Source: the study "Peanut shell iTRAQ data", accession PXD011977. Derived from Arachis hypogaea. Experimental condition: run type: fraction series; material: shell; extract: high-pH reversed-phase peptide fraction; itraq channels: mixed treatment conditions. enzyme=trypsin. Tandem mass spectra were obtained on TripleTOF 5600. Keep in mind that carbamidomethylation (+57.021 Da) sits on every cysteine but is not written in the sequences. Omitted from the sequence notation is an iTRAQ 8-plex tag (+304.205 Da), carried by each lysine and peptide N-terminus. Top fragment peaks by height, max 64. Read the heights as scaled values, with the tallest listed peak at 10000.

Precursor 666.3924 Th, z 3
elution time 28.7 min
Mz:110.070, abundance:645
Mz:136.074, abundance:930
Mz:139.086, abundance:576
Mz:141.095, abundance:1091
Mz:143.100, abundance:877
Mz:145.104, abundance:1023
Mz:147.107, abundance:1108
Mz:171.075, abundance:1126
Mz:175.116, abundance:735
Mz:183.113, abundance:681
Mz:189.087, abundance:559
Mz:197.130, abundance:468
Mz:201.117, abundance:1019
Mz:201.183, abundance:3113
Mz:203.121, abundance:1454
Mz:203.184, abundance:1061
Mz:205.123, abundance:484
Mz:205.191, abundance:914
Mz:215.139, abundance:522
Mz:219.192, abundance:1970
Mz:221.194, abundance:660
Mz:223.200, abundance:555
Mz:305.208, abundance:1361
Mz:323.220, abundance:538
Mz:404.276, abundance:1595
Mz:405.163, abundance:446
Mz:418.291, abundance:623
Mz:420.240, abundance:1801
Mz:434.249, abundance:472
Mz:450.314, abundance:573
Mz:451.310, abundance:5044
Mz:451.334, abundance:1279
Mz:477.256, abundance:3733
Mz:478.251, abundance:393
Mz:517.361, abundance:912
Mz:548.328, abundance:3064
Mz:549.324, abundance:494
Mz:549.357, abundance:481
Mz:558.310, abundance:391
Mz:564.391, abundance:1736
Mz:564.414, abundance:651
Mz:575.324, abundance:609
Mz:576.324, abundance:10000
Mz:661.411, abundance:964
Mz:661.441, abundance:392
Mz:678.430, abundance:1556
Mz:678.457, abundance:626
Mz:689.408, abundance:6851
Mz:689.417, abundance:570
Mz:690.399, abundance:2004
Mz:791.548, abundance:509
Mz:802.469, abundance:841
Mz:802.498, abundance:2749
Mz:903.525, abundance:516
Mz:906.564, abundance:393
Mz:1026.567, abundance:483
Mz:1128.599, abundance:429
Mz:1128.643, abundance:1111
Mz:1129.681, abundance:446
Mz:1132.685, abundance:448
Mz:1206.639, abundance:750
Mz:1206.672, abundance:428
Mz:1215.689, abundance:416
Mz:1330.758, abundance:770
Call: DGVILTSTDLNIK
Posterior probability: 99%
PTMs: only the fixed ones
Formula: C74[13C]14H153N21[15N]2O28
Matched intensity: 42%
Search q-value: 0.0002
Species: Arachis hypogaea
Precursor neutral mass: 1996.155 Da
Order not shown by the fragments: T6-T8
Peaks accounted for: 451.310 = y1, 564.391 = y2, 678.457 = y3, 906.564 = y5, 420.240 = b1, 477.256 = b2, 576.324 = b3, 689.417 = b4, 802.498 = b5, 1206.639 = b9, 661.411 = y3-NH3, 558.310 = b3-H2O, 548.328 = a3, 405.163 = TSTD internal, 305.208 = tag ion